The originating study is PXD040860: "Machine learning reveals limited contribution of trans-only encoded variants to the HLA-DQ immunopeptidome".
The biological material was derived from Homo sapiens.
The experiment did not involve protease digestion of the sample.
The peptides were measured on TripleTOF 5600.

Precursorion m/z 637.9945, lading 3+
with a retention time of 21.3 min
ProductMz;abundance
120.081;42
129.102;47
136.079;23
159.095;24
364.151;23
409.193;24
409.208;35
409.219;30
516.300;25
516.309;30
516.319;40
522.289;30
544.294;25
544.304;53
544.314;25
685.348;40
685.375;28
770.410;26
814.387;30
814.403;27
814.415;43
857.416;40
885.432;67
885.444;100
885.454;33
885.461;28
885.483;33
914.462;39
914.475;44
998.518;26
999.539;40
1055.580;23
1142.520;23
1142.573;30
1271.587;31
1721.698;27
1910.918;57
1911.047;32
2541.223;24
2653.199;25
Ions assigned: 885.432 -> y7; 544.304 -> b5; 129.102 -> y1-H2O; 120.081 -> immonium F; 685.348 -> y5; 857.416 -> b8; 914.462 -> b9; 409.208 -> y3; 814.387 -> y15(2+); 522.289 -> y4; 1142.573 -> y10; 516.309 -> a5; 814.403 -> y6; 770.410 -> b7; 998.518 -> y8; 364.151 -> internal-AEY
ID: RKMGAPESGLAEYLFDK
Conf.: secure
PTMs: none | Molecular formula: C85H134N22O26S | Monoisotopic mass: 1910.9560 Da | Mass error: +2.9 ppm | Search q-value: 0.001 | Protein's organism: Homo sapiens | Observed mass: 1910.962 Da | Stretches of unproven order: R1-K2, M3-A5, P6-E7, F15-K17